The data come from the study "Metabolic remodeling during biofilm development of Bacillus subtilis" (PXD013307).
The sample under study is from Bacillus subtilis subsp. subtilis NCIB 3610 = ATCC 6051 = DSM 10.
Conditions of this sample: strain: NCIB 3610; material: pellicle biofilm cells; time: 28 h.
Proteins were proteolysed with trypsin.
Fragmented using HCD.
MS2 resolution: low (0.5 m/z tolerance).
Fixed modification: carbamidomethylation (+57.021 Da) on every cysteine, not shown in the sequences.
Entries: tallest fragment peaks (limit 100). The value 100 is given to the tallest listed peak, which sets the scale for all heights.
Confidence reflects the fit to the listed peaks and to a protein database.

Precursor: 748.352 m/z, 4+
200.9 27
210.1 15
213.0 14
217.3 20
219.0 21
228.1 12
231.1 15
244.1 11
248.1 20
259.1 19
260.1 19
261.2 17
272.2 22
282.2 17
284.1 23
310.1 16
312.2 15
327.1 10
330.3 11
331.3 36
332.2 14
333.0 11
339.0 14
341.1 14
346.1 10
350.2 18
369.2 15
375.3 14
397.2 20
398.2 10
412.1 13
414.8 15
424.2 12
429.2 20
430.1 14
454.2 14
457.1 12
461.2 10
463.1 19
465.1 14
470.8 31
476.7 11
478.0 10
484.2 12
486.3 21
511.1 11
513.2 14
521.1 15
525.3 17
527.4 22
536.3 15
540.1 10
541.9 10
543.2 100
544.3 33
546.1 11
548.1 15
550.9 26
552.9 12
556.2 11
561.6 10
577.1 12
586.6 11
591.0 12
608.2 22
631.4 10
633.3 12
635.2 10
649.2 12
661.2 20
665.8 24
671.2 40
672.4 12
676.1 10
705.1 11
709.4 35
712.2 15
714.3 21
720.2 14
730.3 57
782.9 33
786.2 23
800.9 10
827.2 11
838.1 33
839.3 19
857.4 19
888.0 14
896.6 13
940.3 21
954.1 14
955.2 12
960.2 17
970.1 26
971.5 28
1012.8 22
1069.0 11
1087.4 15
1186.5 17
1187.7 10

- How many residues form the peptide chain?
  Its length is 26 residues.

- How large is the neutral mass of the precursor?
  2989.379 Da, obtained as 4 × (m/z − 1.00728).

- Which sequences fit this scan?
  LSEM[+15.9949]NPDHIFVQFSDNENADKPDALK - 99%

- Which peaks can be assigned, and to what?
  y2 260.1 | y3 331.3 | y5 543.2 | y6 671.2 | y8 857.4 | y9 971.5 | y19^3 730.3 | b2 200.9 | b5 591.0 | b8 940.3 | b8^2 470.8 | y7 or b7-NH3 786.2 | y5+i 544.3 | y6+i 672.4

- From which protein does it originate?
  Fe-bacillibactin uptake system FeuA Fe-bacillibactin binding (B4122_3917, A0AAP1H6M1), residues 242 to 267.

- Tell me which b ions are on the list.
  b2, b5 and b8.